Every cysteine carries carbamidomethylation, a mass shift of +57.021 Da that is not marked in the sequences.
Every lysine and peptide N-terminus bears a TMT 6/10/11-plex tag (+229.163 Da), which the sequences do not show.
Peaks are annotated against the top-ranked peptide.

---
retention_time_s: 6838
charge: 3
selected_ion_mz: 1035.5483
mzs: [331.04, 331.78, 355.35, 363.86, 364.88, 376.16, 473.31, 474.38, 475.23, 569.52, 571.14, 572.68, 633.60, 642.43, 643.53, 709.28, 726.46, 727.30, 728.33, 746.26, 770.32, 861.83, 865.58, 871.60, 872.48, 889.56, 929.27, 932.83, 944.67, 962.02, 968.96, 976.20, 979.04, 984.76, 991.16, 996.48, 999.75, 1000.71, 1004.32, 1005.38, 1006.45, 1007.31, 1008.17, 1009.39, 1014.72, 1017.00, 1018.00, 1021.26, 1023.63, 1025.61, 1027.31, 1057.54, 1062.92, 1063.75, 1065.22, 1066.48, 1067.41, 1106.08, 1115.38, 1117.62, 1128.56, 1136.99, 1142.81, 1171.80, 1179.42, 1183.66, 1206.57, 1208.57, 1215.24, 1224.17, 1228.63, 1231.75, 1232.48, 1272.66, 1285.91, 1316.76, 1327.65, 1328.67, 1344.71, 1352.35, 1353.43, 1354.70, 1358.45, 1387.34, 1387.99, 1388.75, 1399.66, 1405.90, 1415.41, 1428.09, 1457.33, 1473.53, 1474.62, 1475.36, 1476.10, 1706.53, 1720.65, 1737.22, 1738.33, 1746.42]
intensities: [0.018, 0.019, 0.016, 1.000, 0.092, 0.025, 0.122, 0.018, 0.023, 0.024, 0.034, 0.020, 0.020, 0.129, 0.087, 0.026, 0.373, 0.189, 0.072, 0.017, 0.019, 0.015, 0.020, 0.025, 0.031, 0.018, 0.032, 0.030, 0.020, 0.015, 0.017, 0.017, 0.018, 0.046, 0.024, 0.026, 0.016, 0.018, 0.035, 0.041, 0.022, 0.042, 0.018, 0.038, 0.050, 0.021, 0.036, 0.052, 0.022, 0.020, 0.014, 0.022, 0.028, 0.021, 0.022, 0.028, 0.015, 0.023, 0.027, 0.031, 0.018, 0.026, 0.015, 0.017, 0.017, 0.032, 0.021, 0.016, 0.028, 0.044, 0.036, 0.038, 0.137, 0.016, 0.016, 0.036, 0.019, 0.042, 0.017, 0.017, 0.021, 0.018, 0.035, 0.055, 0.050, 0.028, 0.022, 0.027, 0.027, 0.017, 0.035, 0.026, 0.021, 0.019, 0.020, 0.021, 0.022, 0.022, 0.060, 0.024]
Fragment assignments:
  376.16 y1 +K
  473.31 y2 +P
  726.46 y4 +PR
  363.86 y4^2
  1231.75 y22^2
  1387.34 y25^2 +PVD
  642.43 b4
  871.60 b6 +QT
  1228.63 b11
  474.38 y2 M+1
  727.30 y4 M+1
Peptide: TPVDQTGVSGGVASFICQATGDPRPK with an M+1 precursor
Assignment confidence: likely
Competing matches: TPVDQTGVSGGVASFICQ(deam)ATGDPRPK, unlikely
Precursor neutral mass: 3103.623 Da (M+1 peak)

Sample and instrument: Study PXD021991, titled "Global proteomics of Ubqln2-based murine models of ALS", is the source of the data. Organisms in this study: Homo sapiens and Mus musculus. Recorded for this sample: material: hippocampus; tmt channels: Ubqln2 knockout and wild type littermates mixed; method: TMT10-plex SPS-MS3, Orbitrap Fusion; fraction: 1. enzyme=trypsin. Frag. method: CID. Expect fragment mass errors of up to 0.5 m/z.